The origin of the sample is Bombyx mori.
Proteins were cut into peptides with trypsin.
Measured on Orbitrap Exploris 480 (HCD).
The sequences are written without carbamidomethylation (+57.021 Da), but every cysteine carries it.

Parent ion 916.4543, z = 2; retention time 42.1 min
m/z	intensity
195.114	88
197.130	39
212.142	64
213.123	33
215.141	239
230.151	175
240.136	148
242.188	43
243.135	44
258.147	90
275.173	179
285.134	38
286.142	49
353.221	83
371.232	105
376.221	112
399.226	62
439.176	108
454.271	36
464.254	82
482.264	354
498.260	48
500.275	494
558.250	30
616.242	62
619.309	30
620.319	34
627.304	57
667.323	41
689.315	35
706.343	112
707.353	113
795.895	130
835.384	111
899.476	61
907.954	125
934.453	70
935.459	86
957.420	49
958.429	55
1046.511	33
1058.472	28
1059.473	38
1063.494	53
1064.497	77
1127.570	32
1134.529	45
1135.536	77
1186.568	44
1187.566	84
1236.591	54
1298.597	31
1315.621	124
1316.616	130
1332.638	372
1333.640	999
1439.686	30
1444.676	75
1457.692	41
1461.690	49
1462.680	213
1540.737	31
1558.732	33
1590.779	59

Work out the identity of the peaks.
212.142 [internal TK-H2O]; 215.141 [a2]; 230.151 [internal TK]; 242.188 [internal IK]; 243.135 [b2]; 258.147 [y2-NH3]; 275.173 [y2]; 353.221 [b3-H2O]; 371.232 [b3]; 376.221 [y3]; 482.264 [b4-H2O]; 498.260 [internal PTAEV]; 500.275 [b4]; 619.309 [y5]; 627.304 [internal PTAEVE]; 689.315 [y6-NH3]; 706.343 [y6]; 835.384 [y7]; 934.453 [y8]; 1063.494 [y9]; 1134.529 [y10]; 1315.621 [y12-NH3]; 1316.616 [y12-NH3 isotope]; 1332.638 [y12]; 1461.690 [y13]

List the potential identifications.
EIKEPTAEVESNETKQ
Chance of being right: 99%

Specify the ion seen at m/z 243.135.
Ion: b2. m/z: 243.135. Corresponds to the first 2 residues (EI), charge 1+.

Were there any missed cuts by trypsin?
Missed cleavage count: 2; located after K3 and K15.

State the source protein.
Heat shock protein hsp20.1 (Hsp20.1, Q5R1P6), residues 163 to 178.

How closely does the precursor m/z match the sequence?
Taking 916.4496 as the calculated m/z, the error equals +5.1 ppm.